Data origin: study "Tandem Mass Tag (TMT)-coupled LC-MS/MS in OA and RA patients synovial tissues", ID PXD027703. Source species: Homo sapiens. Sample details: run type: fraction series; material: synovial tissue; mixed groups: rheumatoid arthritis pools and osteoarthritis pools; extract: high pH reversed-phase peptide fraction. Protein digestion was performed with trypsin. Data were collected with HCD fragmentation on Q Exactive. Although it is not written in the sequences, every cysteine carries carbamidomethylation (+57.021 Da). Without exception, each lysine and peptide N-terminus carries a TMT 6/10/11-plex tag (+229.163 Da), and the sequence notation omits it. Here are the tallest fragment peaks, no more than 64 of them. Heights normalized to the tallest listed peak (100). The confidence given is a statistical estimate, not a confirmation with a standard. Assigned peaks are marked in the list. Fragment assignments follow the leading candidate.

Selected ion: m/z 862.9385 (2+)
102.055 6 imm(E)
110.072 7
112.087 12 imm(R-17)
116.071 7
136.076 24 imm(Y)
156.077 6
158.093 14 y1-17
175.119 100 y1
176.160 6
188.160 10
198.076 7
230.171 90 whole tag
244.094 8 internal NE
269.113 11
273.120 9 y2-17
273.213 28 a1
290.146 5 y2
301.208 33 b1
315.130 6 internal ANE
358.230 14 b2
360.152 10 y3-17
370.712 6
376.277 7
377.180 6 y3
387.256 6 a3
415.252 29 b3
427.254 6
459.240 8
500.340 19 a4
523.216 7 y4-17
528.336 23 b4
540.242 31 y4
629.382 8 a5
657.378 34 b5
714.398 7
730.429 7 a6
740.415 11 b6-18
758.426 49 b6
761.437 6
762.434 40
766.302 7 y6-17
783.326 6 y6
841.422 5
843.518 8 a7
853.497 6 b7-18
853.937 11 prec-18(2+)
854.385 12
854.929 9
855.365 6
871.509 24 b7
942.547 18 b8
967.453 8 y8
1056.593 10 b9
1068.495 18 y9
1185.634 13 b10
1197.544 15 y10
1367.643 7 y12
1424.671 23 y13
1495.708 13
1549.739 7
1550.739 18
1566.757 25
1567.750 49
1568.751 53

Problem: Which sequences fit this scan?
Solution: AGGIETIANEYSDR
Match confidence: 99%
Other possibilities: none close

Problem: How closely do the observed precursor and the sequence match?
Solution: Error +2.6 ppm vs. calculated m/z 862.9363.